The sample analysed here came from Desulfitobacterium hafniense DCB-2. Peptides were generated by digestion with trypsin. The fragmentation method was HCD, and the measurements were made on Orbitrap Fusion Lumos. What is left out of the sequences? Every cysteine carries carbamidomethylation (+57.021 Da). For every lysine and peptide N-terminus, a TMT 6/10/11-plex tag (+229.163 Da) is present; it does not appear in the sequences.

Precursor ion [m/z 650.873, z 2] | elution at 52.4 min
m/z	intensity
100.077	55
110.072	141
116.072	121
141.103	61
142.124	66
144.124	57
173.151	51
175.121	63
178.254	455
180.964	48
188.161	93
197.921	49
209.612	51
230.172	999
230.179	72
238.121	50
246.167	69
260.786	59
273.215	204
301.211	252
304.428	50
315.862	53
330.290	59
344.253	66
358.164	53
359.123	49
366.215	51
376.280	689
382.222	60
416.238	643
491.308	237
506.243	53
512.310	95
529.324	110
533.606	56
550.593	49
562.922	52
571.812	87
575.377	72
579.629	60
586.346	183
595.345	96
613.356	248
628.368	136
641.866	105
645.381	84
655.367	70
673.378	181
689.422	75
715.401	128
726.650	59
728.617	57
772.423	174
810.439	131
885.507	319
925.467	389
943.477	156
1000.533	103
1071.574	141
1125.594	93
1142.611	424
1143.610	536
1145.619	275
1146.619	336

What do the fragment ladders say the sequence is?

The neutral mass of the precursor (m/z 650.873, 2+) is 1299.731 Da.

From the C-terminus, the y series, with water plus one proton (19.018) as its origin:
y1 376.280: +357.262 = K(+229.16)
y2 491.308: +115.028 = D
y3 628.368: +137.060 = H
y4 715.401: +87.033 = S
y5 772.423: +57.022 = G
y6 885.507: +113.084 = L/I
y7 1000.533: +115.026 = D
Interval from the last y ion to the full peptide (MH+): 300.21 = A with the terminal +229.16

In the b series, reading runs from the N-terminus and begins at a proton (1.007):
b1 301.211: +300.204 = A with the terminal +229.16
b2 416.238: +115.027 = D
b3 529.324: +113.086 = L/I
b4 586.346: +57.022 = G
b5 673.378: +87.032 = S
b6 810.439: +137.061 = H
b7 925.467: +115.028 = D
From the last b ion to the whole peptide (MH+ - H2O): 357.26 = K(+229.16)

The matching sequence is ADLGSHDK, which has a calculated mass of 1299.719 Da. The mass differences alone cannot distinguish L from I.

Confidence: confident
Peaks accounted for: 110.072 = imm(H), 230.172 = whole tag, 273.215 = a1, 301.211 = b1, 376.280 = y1, 416.238 = b2, 491.308 = y2, 529.324 = b3, 586.346 = b4, 628.368 = y3, 641.866 = precursor-H2O^2, 645.381 = a5, 655.367 = b5-H2O, 673.378 = b5, 715.401 = y4, 772.423 = y5, 810.439 = b6, 885.507 = y6, 925.467 = b7, 1000.533 = y7